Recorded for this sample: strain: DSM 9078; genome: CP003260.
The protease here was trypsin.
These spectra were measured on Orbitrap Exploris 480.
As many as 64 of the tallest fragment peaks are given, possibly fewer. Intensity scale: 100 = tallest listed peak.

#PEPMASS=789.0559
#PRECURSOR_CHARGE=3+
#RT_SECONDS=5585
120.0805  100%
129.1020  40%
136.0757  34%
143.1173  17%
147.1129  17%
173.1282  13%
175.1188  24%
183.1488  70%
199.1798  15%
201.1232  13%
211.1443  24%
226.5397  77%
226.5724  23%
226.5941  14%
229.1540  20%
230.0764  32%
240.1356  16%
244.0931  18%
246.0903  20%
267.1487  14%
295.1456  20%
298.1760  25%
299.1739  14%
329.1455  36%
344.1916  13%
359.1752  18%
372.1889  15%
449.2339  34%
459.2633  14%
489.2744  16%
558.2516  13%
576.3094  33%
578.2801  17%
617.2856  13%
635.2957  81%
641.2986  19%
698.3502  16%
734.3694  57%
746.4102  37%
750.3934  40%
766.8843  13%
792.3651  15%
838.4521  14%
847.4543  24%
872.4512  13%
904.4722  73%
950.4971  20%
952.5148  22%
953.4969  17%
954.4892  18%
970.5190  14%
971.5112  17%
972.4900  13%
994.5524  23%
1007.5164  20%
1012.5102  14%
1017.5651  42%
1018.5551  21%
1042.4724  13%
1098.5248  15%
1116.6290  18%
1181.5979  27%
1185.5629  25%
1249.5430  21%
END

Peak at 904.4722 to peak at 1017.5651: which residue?
Subtraction gives 113.0929, which matches the residue mass of leucine or isoleucine (L/I) (113.0841).

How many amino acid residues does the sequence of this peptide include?
The peptide is 23 residues long.

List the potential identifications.
NDVSFDLSQNEVLGIVGETGSGK
ID confidence: very strong

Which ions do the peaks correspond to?
y1: 147.11
y5: 449.23
y6: 578.28
y7: 635.30
y8: 734.37
y9: 847.45
y10: 904.47
y11: 1017.57
y12: 1116.63
b2: 230.08
b3: 329.15
b11: 1249.54
y1-H2O: 129.10
y7-H2O: 617.29
y8-NH3^2: 359.18
immonium F: 120.08

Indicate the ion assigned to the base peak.
m/z: 120.0805 | Ion: immonium F | Description: the immonium ion of phenylalanine